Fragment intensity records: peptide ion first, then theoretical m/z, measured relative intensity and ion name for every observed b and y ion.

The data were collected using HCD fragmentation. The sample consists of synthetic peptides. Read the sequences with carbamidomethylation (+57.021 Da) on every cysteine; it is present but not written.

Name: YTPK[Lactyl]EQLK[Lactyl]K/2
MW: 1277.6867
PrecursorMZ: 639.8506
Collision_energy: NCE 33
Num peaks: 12
147.113 106 y1
265.118 126 b2
347.229 121 y2
459.269 27 y6^2
460.313 34 y3
507.795 999 y7^2
558.319 35 y8^2
588.372 56 y4
717.414 186 y5
917.530 173 y6
1014.583 592 y7
1115.631 12 y8

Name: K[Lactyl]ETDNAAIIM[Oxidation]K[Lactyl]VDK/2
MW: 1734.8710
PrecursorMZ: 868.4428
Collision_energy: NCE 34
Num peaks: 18
147.113 469 y1
262.140 309 y2
330.166 999 b2
361.208 315 y3
431.214 475 b3
546.241 261 b4
561.324 630 y4
708.360 497 y5
731.321 238 b6
802.358 104 b7
821.444 832 y6
934.528 549 y7
1005.565 730 y8
1076.602 317 y9
1175.561 230 b10
1190.645 214 y10
1305.672 251 y11
1406.720 495 y12

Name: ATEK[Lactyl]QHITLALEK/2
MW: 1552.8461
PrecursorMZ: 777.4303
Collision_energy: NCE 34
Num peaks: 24
147.113 999 y1
173.092 249 b2
276.155 660 y2
389.239 411 y3
460.277 298 y4
502.251 118 b4
547.796 114 b9^2
573.361 175 y5
626.867 300 y10^2
630.309 104 b5
674.408 510 y6
691.388 161 y11^2
741.912 144 y12^2
767.368 500 b6
787.492 256 y7
880.452 498 b7
924.551 636 y8
981.500 281 b8
1052.610 258 y9
1094.584 371 b9
1165.621 959 b10
1252.726 136 y10
1278.705 177 b11
1407.748 132 b12